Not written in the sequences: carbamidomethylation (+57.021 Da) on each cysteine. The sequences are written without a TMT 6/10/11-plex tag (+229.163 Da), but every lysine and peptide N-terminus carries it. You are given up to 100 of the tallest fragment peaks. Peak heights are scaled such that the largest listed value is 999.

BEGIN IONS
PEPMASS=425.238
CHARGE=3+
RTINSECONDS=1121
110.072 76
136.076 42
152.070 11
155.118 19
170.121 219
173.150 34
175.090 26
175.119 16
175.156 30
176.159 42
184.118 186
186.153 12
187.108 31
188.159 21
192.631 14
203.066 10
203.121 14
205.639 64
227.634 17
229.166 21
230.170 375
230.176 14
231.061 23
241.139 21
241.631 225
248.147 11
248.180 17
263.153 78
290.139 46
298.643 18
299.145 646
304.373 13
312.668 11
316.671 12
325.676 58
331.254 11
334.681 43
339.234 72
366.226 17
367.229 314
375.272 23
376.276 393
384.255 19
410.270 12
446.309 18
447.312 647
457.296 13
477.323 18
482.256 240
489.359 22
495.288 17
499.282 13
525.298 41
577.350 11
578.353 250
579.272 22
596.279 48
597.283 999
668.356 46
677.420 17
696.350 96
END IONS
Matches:
1) HDDVMAK 99%
Formula: C49[13C]8H94N12[15N]2O16S | Calculated mass: 1272.6902 Da | Explained intensity: 79% | Organism: Homo sapiens | Neutral mass: 1272.692 Da
Peak identities: 110.072 (Imm-H) | 184.118 (b1^2+) | 203.066 (int. DD-CO) | 230.170 (whole tag) | 231.061 (int. DD) | 241.631 (b2^2+) | 290.139 (b3-H2O^2+) | 299.145 (b3^2+) | 339.234 (a1) | 367.229 (b1) | 376.276 (y1) | 447.312 (y2) | 482.256 (b2) | 578.353 (y3) | 579.272 (b3-H2O) | 597.283 (b3) | 668.356 (a4) | 677.420 (y4) | 696.350 (b4)

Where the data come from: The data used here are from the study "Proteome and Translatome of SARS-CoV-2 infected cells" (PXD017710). The sample was taken from Homo sapiens. Digest: trypsin. Fragmentation: HCD; instrument: Q Exactive HF.